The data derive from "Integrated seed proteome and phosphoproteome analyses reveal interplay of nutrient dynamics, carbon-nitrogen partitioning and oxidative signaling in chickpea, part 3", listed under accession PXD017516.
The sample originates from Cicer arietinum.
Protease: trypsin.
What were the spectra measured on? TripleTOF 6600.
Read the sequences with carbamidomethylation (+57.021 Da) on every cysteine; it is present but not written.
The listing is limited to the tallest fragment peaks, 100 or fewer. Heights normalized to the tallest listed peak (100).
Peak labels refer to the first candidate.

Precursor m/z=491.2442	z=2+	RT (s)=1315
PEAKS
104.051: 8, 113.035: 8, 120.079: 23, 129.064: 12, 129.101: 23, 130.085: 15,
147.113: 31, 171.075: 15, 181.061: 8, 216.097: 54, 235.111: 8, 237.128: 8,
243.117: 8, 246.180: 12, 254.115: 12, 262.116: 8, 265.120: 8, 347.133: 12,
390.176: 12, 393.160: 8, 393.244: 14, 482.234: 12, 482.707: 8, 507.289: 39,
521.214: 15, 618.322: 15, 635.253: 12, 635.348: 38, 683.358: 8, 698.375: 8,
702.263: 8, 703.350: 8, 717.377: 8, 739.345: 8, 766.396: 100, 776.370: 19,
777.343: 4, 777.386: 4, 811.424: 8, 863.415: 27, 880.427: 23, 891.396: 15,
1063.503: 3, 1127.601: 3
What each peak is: 147.113 is y1 | 246.180 is y2 | 393.244 is y3 | 507.289 is y4 | 635.348 is y5 | 766.396 is y6 | 880.427 is y7 | 216.097 is b2 | 347.133 is b3 | 129.101 is y1-H2O | 130.085 is y1-NH3 | 618.322 is y5-NH3 | 863.415 is y7-NH3 | 482.234 is p-H2O^2 | 262.116 is int(NF) | 390.176 is int(QNF) | 521.214 is int(MQNF) | 104.051 is imm(M) | 120.079 is imm(F)
First choice: TNMQNFVK - very high, 99%
Calculated monoisotopic mass: 980.4750 Da | Share of listed intensity explained: 69% | Protein: Bifunctional aspartokinase/homoserine dehydrogenase 1, chloroplastic-like (LOC101496985, A0A1S2YH01) | Position in protein: 391-398 | Organism: Cicer arietinum | Precursor neutral mass: 980.474 Da | Stretches of unproven order: none